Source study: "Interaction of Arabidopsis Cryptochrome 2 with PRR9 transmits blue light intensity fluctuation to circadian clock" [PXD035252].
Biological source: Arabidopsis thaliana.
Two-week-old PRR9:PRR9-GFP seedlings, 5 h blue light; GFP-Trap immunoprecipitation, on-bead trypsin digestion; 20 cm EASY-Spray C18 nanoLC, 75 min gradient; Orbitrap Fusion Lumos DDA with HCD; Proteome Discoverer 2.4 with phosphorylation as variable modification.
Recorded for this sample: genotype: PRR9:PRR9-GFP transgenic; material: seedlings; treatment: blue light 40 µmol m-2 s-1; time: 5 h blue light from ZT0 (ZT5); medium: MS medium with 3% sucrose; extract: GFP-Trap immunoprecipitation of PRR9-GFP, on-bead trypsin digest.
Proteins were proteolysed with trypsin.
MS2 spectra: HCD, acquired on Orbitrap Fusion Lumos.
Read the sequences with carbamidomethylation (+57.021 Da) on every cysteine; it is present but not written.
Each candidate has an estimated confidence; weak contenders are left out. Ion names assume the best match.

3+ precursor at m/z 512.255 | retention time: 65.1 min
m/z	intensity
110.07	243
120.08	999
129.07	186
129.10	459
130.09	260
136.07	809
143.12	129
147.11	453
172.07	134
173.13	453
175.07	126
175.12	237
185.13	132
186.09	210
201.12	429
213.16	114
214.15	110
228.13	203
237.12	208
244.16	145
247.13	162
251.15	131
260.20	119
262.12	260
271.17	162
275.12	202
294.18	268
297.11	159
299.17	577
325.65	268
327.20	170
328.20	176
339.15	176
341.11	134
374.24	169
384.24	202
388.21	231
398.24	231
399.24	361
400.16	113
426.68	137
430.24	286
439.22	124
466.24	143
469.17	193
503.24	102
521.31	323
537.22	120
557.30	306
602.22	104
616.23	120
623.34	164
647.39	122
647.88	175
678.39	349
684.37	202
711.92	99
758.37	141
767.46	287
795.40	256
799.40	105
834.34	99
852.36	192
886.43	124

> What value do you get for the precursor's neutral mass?
Subtract 1.00728 from the m/z and multiply the result by 3: 1533.743 Da.

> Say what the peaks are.
m/z 110.07: Imm-H
m/z 120.08: Imm-F
m/z 129.10: y1-H2O
m/z 130.09: y1-NH3
m/z 136.07: Imm-Y
m/z 147.11: y1
m/z 251.15: b2
m/z 260.20: y2
m/z 325.65: b5++
m/z 374.24: y3
m/z 388.21: b3
m/z 400.16: int(HFD)
m/z 521.31: y4
m/z 537.22: int(HHFD)
m/z 684.37: y5
m/z 834.34: b7-NH3

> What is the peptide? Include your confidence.
LHHFDSNYFNIK - 99%

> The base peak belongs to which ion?
The annotation at m/z 120.08 is Imm-F, which stands for the immonium ion of phenylalanine.

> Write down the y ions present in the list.
y1, y2, y3, y4 and y5.

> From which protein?
Eukaryotic translation initiation factor 3 subunit I (C24_LOCUS10988, A0A5S9X7F3), residues 401 to 412 (not unique: other genes encoding it, 2).

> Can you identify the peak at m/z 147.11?
Peak at m/z 147.11, assigned y1: the last residue (K), charge 1+.